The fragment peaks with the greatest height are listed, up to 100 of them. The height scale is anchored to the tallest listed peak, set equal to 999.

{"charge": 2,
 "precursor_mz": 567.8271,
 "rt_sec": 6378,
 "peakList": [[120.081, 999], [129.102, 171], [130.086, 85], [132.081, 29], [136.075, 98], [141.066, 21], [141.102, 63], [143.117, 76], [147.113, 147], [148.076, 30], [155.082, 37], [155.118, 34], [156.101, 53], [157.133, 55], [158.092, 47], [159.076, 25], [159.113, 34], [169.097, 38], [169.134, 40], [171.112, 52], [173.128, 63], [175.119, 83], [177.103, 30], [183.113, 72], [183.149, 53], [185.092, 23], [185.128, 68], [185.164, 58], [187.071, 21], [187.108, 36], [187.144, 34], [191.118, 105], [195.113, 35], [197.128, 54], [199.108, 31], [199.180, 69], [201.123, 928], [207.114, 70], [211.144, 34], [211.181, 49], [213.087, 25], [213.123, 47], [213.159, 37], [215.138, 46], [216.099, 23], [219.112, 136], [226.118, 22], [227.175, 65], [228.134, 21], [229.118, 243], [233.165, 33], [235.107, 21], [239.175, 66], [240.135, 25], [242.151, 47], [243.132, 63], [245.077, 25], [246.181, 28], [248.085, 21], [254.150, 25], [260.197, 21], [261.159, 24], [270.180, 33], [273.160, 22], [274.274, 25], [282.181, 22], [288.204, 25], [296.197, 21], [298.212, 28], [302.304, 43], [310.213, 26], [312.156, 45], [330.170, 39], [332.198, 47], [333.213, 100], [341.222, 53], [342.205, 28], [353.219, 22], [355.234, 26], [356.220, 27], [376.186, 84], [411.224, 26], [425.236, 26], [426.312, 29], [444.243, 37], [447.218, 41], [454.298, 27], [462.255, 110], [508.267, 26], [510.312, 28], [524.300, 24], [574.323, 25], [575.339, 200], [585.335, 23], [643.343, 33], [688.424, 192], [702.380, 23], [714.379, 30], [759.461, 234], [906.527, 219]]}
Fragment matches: y1 +K at 147.11 | y2 +V at 246.18 | y3 +S at 333.21 | y4 +Q[+0.9840] at 462.26 | y5 +L at 575.34 | y6 +I at 688.42 | y7 +A at 759.46 | y8 +F at 906.53 | y9++ +I at 510.31 | b2 +N[+0.9840]I at 229.12 | b3 +F at 376.19 | b4 +A at 447.22 | y1-H2O at 129.10 | y1-NH3 at 130.09 | y4-H2O at 444.24 | a2 at 201.12 | internal AI-CO at 157.13 | internal SV-CO at 159.11 | internal SV-H2O at 169.10 | internal AI at 185.13 | internal SV at 187.11 | internal FA-CO at 191.12 | internal IL-CO at 199.18 | internal LQ[+0.9840]-CO at 215.14 | internal FA at 219.11 | internal IL at 227.18 | internal IF-CO at 233.17 | internal LQ[+0.9840] at 243.13 | internal IF at 261.16 | internal AIL at 298.21 | internal IFA at 332.20 | internal ILQ[+0.9840] at 356.22 | imm F at 120.08
Best match: N[+0.9840]IFAILQ[+0.9840]SVK
Estimated probability: 99%
Elemental formula: C53H87N11O16
Precursor mass error: +5.7 ppm
Cleavages seen: 9 of 9
Protein's organism: Homo sapiens
Measured neutral mass: 1133.640 Da
Order not fixed by the main ion series: none

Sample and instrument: organism=Homo sapiens. Sample conditions: strain: HEK293T; material: cells; genotype: USP13 overexpression; medium: DMEM with 10% fetal bovine serum; time: 48 h after transfection. Digested with trypsin. The instrument was Q Exactive, and the fragmentation method was HCD.